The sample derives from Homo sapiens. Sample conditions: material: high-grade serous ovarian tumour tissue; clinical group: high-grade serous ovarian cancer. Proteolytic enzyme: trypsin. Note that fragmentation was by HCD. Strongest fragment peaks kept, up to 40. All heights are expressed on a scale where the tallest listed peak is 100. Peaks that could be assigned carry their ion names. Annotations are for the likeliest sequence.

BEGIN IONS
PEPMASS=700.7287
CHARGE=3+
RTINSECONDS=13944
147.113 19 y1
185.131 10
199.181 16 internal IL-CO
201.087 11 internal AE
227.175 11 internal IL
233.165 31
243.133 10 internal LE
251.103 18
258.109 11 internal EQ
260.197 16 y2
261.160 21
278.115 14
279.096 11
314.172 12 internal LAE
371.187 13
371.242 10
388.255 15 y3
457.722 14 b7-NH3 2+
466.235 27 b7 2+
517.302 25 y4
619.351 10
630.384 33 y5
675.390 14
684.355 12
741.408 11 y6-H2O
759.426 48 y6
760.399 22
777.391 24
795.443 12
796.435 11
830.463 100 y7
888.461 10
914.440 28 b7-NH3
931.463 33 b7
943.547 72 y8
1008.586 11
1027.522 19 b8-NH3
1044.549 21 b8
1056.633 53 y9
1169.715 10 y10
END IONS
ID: [+43.0058]-FLEQQNKILLAELEQLK, 0.75; FLEQQNK[+43.0058]ILLAELEQLK, 0.25
Localization is not certain.